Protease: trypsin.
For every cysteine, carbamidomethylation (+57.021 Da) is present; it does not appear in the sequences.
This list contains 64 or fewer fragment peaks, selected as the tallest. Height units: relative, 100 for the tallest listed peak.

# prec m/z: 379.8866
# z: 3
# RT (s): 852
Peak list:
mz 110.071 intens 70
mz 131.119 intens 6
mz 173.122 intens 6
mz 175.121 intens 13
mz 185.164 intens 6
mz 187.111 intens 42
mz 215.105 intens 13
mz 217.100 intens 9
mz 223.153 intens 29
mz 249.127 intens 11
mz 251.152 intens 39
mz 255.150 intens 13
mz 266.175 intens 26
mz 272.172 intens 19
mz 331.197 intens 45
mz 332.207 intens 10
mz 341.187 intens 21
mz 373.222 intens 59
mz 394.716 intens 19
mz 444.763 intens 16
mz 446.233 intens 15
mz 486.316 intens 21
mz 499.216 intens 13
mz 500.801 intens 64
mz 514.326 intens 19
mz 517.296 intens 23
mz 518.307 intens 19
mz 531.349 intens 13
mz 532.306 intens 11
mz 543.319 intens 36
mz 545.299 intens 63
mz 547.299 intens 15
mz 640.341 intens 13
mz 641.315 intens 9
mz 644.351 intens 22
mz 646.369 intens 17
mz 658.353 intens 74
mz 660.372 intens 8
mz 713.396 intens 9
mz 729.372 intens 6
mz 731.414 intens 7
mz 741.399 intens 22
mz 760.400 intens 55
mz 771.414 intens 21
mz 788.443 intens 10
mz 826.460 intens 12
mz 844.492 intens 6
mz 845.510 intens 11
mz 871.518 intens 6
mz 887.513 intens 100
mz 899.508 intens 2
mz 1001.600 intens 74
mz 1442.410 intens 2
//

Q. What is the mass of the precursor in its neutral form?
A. Take the m/z, subtract 1.00728, multiply what remains by 3, and you get 1136.638 Da.

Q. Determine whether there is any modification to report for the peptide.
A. No, nothing to report.

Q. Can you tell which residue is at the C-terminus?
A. Arginine (R)

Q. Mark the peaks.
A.
m/z 110.071: immonium H
m/z 175.121: y1
m/z 223.153: a2
m/z 251.152: b2
m/z 266.175: y4++
m/z 332.207: b3-H2O
m/z 394.716: y6++
m/z 500.801: y8++
m/z 514.326: y4-NH3
m/z 531.349: y4
m/z 660.372: y5
m/z 771.414: y6-NH3
m/z 788.443: y6
m/z 887.513: y7

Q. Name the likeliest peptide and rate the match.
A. HLVQESLRR (99%)